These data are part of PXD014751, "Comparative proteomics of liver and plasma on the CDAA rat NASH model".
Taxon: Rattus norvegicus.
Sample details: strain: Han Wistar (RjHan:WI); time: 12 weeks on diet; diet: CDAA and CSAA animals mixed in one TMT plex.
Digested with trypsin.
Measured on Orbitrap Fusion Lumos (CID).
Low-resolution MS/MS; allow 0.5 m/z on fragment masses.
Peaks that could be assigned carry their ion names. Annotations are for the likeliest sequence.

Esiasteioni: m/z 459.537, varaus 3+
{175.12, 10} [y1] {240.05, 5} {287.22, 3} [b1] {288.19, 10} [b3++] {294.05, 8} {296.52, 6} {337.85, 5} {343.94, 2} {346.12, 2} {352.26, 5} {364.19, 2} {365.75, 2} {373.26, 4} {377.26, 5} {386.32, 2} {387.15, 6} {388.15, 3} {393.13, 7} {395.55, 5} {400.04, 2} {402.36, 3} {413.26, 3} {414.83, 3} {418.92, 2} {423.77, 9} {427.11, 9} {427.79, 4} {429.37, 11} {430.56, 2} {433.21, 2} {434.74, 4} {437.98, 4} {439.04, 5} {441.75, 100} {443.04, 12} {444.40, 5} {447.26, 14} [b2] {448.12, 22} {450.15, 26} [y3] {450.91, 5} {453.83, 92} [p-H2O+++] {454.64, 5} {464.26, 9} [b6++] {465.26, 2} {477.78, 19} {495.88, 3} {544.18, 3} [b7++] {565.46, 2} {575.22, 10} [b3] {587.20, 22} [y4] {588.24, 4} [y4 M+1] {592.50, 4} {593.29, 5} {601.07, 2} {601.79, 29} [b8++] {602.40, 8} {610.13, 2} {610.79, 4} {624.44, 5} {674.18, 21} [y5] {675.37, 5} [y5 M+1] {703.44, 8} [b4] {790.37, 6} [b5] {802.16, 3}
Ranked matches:
  [TMT6plex]-GC[Carbamidomethyl]QQSHC[Carbamidomethyl]DR - very strong
Formula: C49[13C]4H86N19[15N]O19S2
Calculated mass: 1375.5924 Da
Order not fixed by the main ion series: none